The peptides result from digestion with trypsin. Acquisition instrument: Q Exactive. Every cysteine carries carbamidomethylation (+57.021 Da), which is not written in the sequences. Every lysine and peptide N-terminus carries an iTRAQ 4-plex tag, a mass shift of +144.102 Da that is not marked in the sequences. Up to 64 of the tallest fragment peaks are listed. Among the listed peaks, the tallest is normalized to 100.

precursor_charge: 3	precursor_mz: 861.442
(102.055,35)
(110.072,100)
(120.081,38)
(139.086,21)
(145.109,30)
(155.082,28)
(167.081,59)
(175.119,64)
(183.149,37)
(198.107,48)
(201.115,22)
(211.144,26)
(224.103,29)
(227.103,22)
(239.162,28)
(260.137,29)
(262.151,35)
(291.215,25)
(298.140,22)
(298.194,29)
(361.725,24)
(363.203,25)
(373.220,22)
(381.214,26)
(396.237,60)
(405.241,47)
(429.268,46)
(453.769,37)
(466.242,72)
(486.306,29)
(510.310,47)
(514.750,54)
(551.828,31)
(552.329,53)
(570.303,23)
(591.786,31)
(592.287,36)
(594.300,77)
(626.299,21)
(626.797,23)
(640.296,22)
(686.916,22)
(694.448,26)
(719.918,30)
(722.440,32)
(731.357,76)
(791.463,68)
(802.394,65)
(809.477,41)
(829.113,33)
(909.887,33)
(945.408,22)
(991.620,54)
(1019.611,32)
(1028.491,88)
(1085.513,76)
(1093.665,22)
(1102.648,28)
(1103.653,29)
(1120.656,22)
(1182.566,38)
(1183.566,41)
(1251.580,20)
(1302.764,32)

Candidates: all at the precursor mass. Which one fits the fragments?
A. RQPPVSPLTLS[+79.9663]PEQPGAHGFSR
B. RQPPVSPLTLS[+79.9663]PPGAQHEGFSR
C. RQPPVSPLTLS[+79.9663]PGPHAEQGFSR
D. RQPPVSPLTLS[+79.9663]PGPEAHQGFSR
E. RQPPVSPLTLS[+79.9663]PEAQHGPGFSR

Choose D, RQPPVSPLTLS[+79.9663]PGPEAHQGFSR.

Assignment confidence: 99%
Assigned peaks: 175.119 y1 | 262.151 y2 | 466.242 y4 | 594.300 y5 | 731.357 y6 | 802.394 y7 | 1028.491 y9 | 514.750 y9++ | 1085.513 y10 | 1182.566 y11 | 591.786 y11++ | 429.268 b2 | 722.440 b5 | 361.725 b5++ | 809.477 b6 | 405.241 b6++ | 453.769 b7++ | 1019.611 b8 | 510.310 b8++ | 1120.656 b9 | 1251.580 y12-H3PO4 | 626.299 y12-H3PO4++ | 791.463 b6-H2O | 396.237 b6-H2O++ | 1102.648 b9-H2O | 551.828 b9-H2O++ | 1302.764 b11-H3PO4 | 694.448 a5 | 991.620 a8 | 155.082 int. PG | 183.149 int. PL-CO | 211.144 int. PL | 227.103 int. PE | 298.140 int. PEA | 381.214 int. PPVS | 102.055 imm. E | 110.072 imm. H | 120.081 imm. F | 145.109 intact tag | 592.287 y11++ isotope | 626.797 y12-H3PO4++ isotope | 1103.653 b9-H2O isotope | 1183.566 y11 isotope